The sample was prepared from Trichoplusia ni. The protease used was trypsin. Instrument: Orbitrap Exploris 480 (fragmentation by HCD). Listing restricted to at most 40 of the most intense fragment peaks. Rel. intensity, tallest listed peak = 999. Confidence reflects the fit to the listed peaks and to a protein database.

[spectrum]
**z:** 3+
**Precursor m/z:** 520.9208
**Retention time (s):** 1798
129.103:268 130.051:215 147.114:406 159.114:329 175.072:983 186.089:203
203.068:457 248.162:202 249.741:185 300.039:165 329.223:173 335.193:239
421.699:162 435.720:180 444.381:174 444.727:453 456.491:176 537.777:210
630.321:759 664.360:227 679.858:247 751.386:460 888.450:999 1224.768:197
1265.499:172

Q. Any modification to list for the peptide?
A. No, nothing to report.

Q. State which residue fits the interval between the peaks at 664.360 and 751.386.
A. The residue matching the gap of 87.026 is serine (S), residue mass 87.032.

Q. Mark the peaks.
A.
* 147.114 = y1 +K
* 248.162 = y2 +T
* 335.193 = y3 +S
* 664.360 = y6 +TLD
* 751.386 = y7 +S
* 888.450 = y8 +H
* 444.727 = y8^2
* 537.777 = y10^2 +SV
* 630.321 = y12^2 +AN
* 679.858 = y13^2 +V
* 203.068 = b2 +DS
* 129.103 = y1-18
* 435.720 = y8-18^2
* 175.072 = a2
* 186.089 = int AN

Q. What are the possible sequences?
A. DSVANSVHSTLDSTK, firm, 99%

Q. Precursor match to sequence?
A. The theoretical value, m/z 520.9215, yields a relative error of -1.4 ppm.